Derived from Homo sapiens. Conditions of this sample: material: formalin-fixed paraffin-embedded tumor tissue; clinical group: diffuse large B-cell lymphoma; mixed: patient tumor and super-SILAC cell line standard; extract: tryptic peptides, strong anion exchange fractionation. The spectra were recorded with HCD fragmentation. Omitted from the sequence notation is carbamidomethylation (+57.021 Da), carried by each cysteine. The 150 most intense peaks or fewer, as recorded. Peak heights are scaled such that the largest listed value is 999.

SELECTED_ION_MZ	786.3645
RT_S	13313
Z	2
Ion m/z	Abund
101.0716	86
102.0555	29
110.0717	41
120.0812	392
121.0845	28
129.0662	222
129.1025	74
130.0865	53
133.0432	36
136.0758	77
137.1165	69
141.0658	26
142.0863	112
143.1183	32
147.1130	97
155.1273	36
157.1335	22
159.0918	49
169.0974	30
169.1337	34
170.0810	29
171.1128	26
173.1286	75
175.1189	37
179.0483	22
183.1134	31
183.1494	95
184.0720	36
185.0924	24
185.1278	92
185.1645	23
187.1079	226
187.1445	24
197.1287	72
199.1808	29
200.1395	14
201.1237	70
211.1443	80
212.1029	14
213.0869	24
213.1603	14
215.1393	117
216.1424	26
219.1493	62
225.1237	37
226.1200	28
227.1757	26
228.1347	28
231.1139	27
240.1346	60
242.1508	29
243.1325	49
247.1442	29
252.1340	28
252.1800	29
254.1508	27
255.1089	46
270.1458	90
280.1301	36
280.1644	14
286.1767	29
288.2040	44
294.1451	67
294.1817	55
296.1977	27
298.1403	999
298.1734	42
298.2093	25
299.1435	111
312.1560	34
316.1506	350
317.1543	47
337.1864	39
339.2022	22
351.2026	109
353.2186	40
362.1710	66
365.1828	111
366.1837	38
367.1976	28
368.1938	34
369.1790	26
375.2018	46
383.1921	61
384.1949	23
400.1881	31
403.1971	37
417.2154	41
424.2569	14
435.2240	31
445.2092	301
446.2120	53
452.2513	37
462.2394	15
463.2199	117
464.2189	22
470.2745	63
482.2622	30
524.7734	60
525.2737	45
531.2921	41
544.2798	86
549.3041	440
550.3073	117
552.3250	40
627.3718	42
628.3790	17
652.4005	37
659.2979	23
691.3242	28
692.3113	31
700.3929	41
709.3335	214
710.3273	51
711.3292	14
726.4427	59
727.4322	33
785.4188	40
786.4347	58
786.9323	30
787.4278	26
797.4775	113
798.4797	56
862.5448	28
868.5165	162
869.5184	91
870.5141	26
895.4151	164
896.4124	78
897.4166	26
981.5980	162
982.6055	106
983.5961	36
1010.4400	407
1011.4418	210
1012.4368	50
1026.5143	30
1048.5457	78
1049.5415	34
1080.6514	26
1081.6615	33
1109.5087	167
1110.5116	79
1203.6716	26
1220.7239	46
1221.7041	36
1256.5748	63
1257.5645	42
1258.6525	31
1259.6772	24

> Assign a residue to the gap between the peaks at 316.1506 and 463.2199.
The spacing comes out at 147.0693. That corresponds to phenylalanine (F), residue mass 147.0684.

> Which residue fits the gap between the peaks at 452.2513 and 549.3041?
The step is 97.0528; proline (P) has residue mass 97.0528 and matches it.

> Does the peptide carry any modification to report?
Yes, this peptide has deamidation on Q3.

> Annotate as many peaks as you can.
147.1130  y1
294.1817  y2
351.2026  y3
452.2513  y4
549.3041  y5
709.3335  y6
895.4151  y7
1010.4400  y8
1109.5087  y9
1256.5748  y10
187.1079  b2
316.1506  b3
463.2199  b4
129.1025  y1-H2O
130.0865  y1-NH3
435.2240  y4-NH3
531.2921  y5-H2O
691.3242  y6-H2O
692.3113  y6-NH3
169.0974  b2-H2O
298.1403  b3-H2O
445.2092  b4-H2O
544.2798  b5-H2O
659.2979  b6-H2O
219.1493  internal FV-CO
247.1442  internal FV
362.1710  internal FVD
403.1971  internal PTGF
120.0812  immonium F
133.0432  immonium C(cam)
159.0918  immonium W
121.0845  immonium F 13C
299.1435  b3-H2O 13C
317.1543  b3 13C
446.2120  b4-H2O 13C
464.2189  b4 13C
550.3073  y5 13C
896.4124  y7 13C
897.4166  y7 13C2
1011.4418  y8 13C
1012.4368  y8 13C2
1110.5116  y9 13C

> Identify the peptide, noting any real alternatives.
* SVQ[Deamidated]FVDWCPTGFK	0.99

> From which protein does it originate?
Tubulin alpha chain-like 3 (TUBAL3, A6NHL2), residues 347 to 359.